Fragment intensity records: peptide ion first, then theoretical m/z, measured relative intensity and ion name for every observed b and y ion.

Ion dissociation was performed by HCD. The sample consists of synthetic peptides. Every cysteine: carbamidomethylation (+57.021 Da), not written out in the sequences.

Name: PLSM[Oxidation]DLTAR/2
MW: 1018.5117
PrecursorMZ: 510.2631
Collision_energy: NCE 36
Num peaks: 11
175.12 29 y1
211.14 47 b2
246.16 5 y2
298.18 13 b3
347.20 18 y3
460.29 68 y4
560.24 5 b5
575.31 42 y5
722.35 16 y6
809.38 100 y7
922.47 39 y8

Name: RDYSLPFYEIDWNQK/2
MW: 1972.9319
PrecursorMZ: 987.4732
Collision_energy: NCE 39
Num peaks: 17
147.11 17 y1
272.14 22 b2
275.17 15 y2
389.21 19 y3
435.20 6 b3
522.23 24 b4
575.29 15 y4
635.31 62 b5
690.32 7 y5
732.37 5 b6
793.37 3 b12^2+
879.44 52 b7
1042.50 16 b8
1171.54 59 b9
1284.63 5 b10
1399.65 100 b11
1699.78 6 b13

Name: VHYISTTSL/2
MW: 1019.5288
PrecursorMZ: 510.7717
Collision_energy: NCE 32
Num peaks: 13
110.07 9 imm. H
132.10 62 y1
219.13 89 y2
237.13 68 b2
300.66 2 b5^2+
320.18 4 y3
400.20 100 b3
513.28 40 b4
600.31 21 b5
701.36 10 b6
784.41 17 y7
802.41 4 b7
889.44 4 b8

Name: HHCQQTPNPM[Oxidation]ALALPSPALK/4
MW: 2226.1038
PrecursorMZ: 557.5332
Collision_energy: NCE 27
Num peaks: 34
147.11 1 y1
275.13 2 b2
282.11 2 b4^2+
306.69 18 y6^2+
335.14 2 b8^3+
346.14 7 b5^2+
363.23 5 y7^2+
367.49 8 b9^3+
396.66 9 b6^2+
416.51 30 b10^3+
428.29 15 y4
440.19 24 b11^3+
477.88 7 b12^3+
501.56 2 b13^3+
502.21 54 b8^2+
515.32 4 y5
550.74 6 b9^2+
563.21 2 b4
612.37 100 y6
612.85 14 y12^2+
624.26 37 b10^2+
659.77 71 b11^2+
691.27 4 b5
716.32 27 b12^2+
718.40 4 y14^2+
725.46 24 y7
751.84 37 b13^2+
768.93 1 y15^2+
792.32 8 b6
796.49 41 y8
808.38 2 b14^2+
909.58 8 y9
980.61 7 y10
1003.42 10 b8

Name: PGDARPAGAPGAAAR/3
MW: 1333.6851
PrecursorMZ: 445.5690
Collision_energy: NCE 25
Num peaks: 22
155.08 5 b2
175.12 2 y1
249.13 2 b5^2+
270.11 3 b3
271.66 55 y6^2+
317.19 2 y3
361.68 3 b8^2+
388.23 3 y4
397.20 19 b9^2+
445.25 20 y5
474.24 2 b11^2+
497.25 2 b5
497.78 2 y11^2+
509.76 2 b12^2+
533.30 31 y12^2+
542.30 25 y6
545.28 2 b13^2+
590.81 26 y13^2+
619.32 100 y14^2+
722.36 4 b8
793.40 32 b9
838.45 3 y10

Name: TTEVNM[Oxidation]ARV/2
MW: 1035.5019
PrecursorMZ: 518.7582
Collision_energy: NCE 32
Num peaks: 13
203.10 48 b2
274.19 8 y2
303.66 6 y5^2+
332.15 16 b3
345.22 15 y3
353.19 3 y6^2+
431.21 3 b4
468.23 3 y8^2+
492.26 14 y4
606.30 78 y5
705.37 73 y6
834.41 100 y7
935.46 10 y8

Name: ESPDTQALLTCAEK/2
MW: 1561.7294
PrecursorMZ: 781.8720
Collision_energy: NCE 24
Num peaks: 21
147.11 2 y1
217.08 3 b2
276.16 2 y2
314.13 4 b3
347.19 2 y3
507.22 7 y4
530.21 2 b5
608.27 16 y5
658.27 2 b6
673.83 100 y12^2+
717.35 4 y13^2+
721.35 18 y6
729.30 2 b7
834.44 16 y7
842.39 3 b8
905.48 22 y8
955.47 1 b9
1033.53 11 y9
1134.58 6 y10
1249.61 4 y11
1346.66 5 y12

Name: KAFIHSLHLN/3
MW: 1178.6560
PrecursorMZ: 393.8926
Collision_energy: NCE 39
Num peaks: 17
133.06 100 y1
200.14 5 b2
246.14 19 y2
299.18 8 b5^2+
342.70 6 b6^2+
347.21 15 b3
360.69 13 y6^2+
383.20 33 y3
417.24 2 y7^2+
460.29 14 b4
496.29 4 y4
583.32 13 y5
597.35 7 b5
684.38 6 b6
720.38 9 y6
797.47 6 b7
833.46 2 y7

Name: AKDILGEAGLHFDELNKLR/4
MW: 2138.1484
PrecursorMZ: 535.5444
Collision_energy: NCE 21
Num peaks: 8
200.14 33 b2
471.59 33 y12^3+
517.79 33 y8^2+
533.61 67 y14^3+
571.31 67 y15^3+
647.35 100 y17^3+
799.92 67 y14^2+
856.46 33 y15^2+

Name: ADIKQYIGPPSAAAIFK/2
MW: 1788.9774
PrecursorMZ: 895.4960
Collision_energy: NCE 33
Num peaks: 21
147.11 10 y1
187.07 1 b2
294.18 27 y2
300.16 6 b3
407.27 11 y3
428.25 9 b4
478.30 12 y4
549.34 12 y5
556.31 36 b5
707.41 2 y7
719.37 22 b6
745.92 9 y14^2+
802.46 3 y15^2+
804.46 14 y8
832.46 17 b7
889.48 9 b8
901.51 67 y9
958.54 100 y10
1071.62 42 y11
1234.68 30 y12
1362.74 12 y13